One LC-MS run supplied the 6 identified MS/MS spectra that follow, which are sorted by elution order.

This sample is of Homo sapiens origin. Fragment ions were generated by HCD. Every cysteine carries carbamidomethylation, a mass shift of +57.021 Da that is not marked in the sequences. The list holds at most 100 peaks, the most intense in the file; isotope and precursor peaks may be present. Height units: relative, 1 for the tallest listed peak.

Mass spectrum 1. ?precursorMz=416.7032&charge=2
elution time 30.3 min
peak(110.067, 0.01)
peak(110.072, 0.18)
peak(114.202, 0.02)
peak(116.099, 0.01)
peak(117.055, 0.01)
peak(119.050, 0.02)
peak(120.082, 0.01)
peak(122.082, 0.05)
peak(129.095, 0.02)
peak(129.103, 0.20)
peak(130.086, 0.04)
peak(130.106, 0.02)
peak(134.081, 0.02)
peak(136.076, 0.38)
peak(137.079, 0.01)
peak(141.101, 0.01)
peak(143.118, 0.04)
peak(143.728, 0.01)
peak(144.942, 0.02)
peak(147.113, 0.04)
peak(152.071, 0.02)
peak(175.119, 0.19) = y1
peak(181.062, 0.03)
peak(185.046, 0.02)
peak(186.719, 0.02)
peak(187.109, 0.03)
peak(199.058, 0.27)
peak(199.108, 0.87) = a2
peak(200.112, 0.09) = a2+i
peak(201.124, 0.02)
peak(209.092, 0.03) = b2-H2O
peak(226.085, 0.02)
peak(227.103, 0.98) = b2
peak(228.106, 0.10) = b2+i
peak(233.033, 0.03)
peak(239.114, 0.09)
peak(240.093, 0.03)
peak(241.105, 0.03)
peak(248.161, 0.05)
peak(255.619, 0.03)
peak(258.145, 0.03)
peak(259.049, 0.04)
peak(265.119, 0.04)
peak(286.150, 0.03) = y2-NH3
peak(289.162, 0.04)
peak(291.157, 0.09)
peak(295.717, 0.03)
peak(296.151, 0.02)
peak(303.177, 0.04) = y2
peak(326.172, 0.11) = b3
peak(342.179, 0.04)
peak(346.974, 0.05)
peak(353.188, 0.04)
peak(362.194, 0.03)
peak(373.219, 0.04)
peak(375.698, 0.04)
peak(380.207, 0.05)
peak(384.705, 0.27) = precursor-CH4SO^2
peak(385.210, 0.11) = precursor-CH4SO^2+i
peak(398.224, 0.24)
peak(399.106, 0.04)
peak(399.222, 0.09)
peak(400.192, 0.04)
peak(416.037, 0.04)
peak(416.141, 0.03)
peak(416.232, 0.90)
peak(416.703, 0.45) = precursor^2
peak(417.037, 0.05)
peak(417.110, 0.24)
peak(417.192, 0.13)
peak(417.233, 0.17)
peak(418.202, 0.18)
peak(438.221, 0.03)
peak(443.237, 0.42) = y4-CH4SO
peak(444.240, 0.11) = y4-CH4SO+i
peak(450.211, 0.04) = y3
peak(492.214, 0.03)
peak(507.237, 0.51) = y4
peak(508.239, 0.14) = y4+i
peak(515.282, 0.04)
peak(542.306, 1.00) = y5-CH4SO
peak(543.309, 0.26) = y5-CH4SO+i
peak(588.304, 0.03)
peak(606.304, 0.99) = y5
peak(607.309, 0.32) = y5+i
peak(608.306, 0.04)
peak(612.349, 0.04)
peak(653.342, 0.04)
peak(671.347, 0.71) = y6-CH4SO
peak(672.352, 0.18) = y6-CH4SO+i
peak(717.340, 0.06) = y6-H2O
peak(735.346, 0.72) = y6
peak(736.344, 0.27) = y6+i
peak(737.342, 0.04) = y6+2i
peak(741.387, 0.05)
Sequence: PEVGM[+15.9949]QR
Match confidence: 0.99

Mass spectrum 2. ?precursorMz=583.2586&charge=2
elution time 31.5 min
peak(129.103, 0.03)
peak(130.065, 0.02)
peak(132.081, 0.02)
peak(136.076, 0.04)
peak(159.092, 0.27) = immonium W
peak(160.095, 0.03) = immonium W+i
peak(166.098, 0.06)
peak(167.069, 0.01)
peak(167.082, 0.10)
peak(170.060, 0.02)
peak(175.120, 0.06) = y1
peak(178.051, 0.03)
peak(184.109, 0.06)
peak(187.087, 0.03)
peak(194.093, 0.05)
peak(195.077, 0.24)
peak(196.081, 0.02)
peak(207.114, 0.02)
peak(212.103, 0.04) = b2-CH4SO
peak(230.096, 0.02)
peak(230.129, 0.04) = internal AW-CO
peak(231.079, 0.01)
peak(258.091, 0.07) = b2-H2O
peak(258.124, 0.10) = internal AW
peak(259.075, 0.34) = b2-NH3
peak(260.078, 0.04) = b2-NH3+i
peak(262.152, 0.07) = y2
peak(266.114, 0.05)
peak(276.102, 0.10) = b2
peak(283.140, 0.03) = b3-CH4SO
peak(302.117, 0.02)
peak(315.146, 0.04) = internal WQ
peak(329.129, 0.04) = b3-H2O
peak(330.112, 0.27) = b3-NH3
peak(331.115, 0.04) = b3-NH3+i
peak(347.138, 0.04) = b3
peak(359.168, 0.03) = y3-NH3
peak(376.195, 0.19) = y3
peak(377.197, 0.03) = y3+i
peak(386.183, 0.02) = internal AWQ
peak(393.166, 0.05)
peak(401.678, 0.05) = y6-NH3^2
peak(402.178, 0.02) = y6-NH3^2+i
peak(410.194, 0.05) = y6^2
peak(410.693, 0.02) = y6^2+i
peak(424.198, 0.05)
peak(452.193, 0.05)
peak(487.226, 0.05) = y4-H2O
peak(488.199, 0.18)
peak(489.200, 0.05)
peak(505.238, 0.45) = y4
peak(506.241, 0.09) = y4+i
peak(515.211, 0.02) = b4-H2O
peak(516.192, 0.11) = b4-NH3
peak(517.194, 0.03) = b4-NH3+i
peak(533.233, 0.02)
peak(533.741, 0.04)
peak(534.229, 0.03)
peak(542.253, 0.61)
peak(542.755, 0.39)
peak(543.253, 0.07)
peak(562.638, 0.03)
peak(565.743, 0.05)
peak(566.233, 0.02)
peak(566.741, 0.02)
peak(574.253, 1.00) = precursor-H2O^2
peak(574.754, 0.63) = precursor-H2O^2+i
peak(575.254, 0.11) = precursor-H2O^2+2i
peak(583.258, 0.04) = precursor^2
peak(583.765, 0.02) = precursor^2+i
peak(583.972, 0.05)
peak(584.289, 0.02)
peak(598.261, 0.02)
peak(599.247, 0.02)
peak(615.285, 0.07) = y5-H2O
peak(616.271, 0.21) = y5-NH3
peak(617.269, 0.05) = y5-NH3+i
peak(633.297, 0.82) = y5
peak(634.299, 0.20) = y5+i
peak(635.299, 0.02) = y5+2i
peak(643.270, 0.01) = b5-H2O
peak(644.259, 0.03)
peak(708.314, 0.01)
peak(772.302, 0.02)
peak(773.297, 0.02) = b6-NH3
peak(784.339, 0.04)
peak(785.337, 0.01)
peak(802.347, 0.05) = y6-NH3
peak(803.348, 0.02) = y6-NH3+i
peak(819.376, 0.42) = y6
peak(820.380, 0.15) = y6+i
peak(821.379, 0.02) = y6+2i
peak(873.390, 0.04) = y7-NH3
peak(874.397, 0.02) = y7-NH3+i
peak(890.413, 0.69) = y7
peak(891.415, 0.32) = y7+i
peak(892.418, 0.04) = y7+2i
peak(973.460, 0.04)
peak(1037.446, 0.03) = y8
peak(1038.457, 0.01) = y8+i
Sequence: QM[+15.9949]AWQENSR
Match confidence: 0.99

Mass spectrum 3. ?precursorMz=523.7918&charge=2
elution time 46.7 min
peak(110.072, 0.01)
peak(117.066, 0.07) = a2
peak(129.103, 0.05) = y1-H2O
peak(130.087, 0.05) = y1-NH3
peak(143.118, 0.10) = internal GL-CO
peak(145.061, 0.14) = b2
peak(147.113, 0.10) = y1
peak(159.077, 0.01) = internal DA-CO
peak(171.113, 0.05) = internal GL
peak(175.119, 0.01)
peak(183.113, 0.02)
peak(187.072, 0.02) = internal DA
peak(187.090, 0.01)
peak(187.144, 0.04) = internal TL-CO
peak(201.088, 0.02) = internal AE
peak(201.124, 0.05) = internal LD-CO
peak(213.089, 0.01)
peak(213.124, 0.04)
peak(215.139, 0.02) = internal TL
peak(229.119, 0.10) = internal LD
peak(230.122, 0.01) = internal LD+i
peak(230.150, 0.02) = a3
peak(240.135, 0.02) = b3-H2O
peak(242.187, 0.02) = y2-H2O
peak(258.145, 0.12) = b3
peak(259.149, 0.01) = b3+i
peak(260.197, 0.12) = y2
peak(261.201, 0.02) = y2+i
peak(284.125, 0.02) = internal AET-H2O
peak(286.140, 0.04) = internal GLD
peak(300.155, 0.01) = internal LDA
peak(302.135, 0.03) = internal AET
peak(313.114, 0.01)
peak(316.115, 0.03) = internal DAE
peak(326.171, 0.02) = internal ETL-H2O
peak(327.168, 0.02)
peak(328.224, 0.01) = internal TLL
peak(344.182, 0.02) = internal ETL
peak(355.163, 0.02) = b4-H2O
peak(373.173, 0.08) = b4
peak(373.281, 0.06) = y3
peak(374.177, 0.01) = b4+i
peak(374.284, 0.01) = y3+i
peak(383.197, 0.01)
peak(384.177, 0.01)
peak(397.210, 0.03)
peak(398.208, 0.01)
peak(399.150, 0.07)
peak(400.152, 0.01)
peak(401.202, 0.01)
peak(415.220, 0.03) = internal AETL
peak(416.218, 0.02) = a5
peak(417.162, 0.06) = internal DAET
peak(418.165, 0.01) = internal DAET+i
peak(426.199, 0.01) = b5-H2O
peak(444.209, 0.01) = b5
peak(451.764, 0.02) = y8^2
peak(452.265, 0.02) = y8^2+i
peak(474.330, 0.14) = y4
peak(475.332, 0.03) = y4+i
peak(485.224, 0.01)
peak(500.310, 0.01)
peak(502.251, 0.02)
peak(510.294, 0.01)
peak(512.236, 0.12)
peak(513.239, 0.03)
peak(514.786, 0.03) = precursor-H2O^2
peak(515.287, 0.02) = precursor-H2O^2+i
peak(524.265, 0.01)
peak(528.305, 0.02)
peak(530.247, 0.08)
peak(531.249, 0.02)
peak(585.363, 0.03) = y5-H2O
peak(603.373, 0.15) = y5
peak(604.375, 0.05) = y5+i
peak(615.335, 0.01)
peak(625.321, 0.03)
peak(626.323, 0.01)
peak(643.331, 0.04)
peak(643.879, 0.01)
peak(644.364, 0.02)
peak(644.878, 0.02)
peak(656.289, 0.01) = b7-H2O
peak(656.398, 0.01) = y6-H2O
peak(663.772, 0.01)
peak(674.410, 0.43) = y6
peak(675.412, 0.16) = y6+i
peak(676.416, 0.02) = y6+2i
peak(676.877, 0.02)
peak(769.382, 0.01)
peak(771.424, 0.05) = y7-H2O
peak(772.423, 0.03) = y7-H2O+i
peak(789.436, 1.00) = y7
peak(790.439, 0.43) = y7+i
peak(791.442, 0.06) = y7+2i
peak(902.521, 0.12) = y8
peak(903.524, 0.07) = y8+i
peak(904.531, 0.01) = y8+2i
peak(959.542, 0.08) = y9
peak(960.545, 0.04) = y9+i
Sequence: SGLDAETLLK
Match confidence: 0.99

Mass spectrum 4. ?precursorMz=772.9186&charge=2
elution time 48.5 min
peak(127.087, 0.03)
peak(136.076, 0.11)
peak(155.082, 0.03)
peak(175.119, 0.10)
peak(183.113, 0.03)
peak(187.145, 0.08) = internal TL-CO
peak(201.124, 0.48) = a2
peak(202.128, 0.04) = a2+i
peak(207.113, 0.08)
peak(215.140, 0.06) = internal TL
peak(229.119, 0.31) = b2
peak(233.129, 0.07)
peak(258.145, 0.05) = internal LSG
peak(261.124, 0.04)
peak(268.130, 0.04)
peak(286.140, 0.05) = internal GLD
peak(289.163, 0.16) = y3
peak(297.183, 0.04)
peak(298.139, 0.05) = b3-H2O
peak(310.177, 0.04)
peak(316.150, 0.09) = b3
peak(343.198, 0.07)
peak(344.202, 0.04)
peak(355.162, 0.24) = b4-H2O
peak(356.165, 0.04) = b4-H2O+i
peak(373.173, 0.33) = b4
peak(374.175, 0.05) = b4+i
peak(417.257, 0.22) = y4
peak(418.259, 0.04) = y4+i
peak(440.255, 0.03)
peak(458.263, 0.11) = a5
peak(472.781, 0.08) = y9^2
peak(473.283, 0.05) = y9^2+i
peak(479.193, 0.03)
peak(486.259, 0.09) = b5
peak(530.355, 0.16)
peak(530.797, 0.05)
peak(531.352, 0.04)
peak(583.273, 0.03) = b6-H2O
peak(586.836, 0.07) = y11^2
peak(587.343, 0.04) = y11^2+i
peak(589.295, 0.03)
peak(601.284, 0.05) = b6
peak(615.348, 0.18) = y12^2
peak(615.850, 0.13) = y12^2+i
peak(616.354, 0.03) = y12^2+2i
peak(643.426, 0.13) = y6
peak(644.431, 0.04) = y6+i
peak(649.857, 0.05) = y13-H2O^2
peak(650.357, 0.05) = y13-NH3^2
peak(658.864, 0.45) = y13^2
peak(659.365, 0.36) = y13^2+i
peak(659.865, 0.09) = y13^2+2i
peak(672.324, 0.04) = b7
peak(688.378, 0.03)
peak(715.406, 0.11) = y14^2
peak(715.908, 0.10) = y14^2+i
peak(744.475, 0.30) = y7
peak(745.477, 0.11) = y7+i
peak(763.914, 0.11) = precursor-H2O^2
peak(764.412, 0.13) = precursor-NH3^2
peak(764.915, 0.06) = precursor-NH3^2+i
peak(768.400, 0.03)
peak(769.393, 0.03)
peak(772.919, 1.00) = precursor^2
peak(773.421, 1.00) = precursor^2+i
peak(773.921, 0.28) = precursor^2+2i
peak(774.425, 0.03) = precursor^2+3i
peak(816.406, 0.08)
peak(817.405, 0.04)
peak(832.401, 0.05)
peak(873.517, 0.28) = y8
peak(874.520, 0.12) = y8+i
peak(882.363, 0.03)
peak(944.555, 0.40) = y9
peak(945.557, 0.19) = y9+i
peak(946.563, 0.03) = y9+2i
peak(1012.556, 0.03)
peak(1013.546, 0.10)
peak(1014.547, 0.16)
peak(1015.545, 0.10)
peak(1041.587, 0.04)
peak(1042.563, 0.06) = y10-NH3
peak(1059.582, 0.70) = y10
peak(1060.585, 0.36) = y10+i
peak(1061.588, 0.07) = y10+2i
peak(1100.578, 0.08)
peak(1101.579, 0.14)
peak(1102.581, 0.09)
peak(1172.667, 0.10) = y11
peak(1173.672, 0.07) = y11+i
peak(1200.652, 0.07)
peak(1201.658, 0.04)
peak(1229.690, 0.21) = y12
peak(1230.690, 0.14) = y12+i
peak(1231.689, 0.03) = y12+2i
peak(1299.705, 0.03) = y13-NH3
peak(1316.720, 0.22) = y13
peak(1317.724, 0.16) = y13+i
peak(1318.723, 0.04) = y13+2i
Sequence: DLSGLDAETLLKGRG
Match confidence: 0.99

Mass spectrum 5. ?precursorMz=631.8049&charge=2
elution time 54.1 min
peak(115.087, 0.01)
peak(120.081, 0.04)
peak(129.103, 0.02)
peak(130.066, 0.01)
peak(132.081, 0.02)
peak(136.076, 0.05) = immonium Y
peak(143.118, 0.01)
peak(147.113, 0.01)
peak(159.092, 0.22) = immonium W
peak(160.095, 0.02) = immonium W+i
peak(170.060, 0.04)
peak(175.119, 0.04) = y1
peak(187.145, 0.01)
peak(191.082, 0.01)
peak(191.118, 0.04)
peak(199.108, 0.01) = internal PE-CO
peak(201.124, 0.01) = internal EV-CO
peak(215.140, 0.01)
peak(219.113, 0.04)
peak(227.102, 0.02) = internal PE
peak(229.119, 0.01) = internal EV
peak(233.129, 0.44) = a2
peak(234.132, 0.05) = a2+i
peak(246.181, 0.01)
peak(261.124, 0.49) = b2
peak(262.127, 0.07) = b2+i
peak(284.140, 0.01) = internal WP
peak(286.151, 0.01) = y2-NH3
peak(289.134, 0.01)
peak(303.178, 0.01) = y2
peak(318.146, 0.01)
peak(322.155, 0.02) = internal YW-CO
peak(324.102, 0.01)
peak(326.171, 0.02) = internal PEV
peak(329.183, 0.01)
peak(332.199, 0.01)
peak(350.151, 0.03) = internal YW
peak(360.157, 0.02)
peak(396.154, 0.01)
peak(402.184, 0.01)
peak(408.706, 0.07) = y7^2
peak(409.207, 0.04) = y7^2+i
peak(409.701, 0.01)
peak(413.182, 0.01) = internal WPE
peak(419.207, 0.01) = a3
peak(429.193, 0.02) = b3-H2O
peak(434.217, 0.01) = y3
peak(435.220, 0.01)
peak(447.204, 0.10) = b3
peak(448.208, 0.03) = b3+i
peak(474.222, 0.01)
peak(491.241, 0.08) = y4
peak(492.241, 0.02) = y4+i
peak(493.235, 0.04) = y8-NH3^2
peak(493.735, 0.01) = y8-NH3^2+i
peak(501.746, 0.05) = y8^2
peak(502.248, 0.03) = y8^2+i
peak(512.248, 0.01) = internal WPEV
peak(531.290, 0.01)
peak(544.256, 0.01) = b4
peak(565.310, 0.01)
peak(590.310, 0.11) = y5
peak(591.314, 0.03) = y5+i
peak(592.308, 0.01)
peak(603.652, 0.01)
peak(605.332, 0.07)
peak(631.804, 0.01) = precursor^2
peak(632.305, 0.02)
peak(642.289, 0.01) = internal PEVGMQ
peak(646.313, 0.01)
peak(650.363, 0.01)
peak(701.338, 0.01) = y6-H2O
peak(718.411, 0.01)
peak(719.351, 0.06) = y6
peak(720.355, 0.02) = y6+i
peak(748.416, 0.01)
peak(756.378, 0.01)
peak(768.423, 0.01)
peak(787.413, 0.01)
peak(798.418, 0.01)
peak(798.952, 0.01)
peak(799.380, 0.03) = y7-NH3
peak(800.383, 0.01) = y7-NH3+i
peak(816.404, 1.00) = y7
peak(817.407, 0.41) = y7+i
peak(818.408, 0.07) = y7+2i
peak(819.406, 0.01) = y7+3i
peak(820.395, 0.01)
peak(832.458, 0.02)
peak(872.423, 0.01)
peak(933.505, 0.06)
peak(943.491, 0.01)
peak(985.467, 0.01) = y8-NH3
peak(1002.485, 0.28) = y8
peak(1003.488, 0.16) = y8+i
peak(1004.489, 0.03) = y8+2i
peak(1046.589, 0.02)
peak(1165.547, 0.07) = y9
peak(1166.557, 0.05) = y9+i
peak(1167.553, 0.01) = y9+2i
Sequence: PYWPEVGMQR
Match confidence: 0.99

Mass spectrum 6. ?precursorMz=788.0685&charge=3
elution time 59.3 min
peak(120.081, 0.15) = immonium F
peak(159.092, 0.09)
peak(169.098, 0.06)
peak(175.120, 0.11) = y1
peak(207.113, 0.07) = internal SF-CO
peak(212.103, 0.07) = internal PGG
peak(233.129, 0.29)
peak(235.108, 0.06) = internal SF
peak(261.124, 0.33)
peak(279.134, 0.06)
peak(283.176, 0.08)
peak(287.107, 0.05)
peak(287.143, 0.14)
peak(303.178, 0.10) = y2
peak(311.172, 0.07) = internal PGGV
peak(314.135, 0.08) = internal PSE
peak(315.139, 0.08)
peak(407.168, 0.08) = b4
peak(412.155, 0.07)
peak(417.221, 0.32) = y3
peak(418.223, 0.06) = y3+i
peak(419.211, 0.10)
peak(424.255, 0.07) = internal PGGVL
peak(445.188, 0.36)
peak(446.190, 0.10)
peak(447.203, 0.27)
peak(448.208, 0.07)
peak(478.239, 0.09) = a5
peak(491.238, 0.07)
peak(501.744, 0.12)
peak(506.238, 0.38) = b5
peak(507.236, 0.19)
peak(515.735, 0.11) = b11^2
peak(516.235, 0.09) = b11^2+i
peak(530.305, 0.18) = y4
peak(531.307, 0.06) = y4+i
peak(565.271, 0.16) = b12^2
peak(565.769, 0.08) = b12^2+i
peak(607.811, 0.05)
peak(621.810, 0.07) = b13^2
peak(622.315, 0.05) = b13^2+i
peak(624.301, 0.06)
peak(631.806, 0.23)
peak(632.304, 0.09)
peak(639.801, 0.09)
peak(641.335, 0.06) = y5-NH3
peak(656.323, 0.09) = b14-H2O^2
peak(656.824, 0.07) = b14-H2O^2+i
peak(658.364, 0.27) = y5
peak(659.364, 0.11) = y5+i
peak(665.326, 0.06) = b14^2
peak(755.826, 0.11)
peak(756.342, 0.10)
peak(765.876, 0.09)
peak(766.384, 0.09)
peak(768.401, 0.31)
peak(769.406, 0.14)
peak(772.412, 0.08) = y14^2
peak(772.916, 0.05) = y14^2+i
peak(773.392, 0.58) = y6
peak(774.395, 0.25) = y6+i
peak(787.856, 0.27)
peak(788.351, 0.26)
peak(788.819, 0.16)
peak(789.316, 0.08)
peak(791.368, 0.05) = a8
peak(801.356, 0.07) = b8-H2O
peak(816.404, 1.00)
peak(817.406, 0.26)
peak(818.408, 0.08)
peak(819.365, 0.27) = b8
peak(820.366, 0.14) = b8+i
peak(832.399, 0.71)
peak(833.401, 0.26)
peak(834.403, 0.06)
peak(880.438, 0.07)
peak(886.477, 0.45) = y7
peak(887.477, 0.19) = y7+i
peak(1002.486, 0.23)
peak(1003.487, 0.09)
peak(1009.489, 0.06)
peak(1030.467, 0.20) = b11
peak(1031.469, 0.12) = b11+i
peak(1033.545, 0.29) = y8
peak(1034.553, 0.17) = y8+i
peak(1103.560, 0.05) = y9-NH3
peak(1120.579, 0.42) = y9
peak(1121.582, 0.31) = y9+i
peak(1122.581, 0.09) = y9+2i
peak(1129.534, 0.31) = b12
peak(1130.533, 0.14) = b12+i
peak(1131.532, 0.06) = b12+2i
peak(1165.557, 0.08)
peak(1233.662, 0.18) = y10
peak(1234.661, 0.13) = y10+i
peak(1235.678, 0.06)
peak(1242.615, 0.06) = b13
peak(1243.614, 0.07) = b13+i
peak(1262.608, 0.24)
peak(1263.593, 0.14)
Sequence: PDHGVPSEPGGVLSFLDQINQR
Match confidence: 0.99